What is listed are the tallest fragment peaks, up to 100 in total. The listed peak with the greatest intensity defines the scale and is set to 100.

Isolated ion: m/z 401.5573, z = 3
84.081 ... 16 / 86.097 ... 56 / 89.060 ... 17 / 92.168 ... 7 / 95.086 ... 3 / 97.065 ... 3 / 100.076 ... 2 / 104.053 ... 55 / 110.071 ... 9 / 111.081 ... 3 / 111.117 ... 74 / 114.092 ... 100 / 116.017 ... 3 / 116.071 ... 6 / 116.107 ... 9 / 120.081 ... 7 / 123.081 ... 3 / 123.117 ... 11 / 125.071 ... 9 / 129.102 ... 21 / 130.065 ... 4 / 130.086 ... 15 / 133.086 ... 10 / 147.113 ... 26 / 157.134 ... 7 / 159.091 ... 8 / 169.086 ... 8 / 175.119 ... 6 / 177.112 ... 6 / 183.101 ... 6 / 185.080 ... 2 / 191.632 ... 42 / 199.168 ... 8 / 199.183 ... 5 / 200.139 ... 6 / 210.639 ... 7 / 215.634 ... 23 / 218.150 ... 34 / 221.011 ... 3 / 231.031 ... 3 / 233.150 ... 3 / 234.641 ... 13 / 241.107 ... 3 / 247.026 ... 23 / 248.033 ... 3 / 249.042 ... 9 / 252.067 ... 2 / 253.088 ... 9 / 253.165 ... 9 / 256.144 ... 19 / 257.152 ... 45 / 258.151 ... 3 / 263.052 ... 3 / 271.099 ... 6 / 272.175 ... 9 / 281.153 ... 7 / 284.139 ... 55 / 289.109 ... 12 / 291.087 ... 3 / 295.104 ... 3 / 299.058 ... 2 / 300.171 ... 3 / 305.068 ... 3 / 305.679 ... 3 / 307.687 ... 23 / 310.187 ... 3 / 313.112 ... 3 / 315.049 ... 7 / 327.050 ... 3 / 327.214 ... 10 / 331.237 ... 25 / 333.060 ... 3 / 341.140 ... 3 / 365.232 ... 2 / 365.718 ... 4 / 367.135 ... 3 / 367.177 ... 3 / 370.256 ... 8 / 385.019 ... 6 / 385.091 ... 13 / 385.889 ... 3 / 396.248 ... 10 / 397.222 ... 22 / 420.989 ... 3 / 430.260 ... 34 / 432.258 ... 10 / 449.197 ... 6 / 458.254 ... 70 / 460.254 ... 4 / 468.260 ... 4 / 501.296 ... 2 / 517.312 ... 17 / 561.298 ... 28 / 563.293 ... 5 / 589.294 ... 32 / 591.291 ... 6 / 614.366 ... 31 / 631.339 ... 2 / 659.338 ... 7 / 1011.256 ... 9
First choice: LRGMMPWIAK
Certainty: secure, 99%
Modified residues: none | Formula: C55H91N15O11S2 | Calculated mass: 1201.6464 Da | Protein's organism: Caulobacter vibrioides | Precursor neutral mass: 1201.650 Da | Residues the ladder does not order: L1-G3
Annotated peaks:
  84.08 imm(K-NH3)
  86.10 imm(L/I)
  104.05 imm(M)
  129.10 y1-H2O
  130.09 y1-NH3
  147.11 y1
  159.09 imm(W)
  200.14 y2-H2O
  218.15 y2
  253.17 b2-NH3
  307.69 y5(2+)
  310.19 b3-NH3
  327.21 b3
  331.24 y3
  397.22 int. PWI
  430.26 a4
  458.25 b4
  468.26 int. PWIA
  517.31 y4
  561.30 a5
  589.29 b5
  614.37 y5

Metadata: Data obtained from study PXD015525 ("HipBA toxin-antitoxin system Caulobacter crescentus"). Taxonomy: Caulobacter vibrioides NA1000. Cells lysed by pressure disruption, TCA/acetone protein precipitation, Lys-C/trypsin digestion, SCX fractionation, Fe-IMAC phosphopeptide enrichment; nano-LC C18 reversed phase, Q Exactive data-dependent MS/MS, positive mode. Proteins were cut into peptides with trypsin. Instrument and fragmentation method: Q Exactive, HCD.